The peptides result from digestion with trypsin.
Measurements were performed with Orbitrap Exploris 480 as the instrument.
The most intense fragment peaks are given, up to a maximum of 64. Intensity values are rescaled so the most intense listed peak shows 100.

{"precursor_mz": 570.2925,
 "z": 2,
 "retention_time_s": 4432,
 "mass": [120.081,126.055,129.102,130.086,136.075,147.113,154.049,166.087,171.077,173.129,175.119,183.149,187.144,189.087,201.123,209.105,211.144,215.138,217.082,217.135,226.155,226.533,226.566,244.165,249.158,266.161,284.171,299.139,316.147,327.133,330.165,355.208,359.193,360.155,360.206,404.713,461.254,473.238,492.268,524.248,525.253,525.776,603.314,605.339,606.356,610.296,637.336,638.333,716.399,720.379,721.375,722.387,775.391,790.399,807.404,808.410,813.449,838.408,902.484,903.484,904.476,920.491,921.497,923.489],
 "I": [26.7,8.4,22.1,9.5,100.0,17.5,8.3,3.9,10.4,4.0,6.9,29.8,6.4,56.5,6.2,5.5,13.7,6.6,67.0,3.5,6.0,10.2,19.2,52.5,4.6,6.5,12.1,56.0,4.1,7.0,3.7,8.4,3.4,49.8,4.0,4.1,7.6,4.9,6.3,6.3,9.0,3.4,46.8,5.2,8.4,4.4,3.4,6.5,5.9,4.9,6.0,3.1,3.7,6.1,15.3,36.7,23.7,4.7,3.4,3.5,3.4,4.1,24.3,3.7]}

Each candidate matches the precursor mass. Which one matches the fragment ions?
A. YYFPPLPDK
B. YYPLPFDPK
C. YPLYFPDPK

(B)

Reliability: 99%
Labelled peaks:
imm F: 120.081
y1-H2O: 129.102
y1-NH3: 130.086
imm Y: 136.075
y1: 147.113
y2-H2O: 226.155
y2: 244.165
a2: 299.139
b2: 327.133
y3: 359.193
int(PFD): 360.155
int(LPFD): 473.238
y5: 603.314
y6: 716.399
y7: 813.449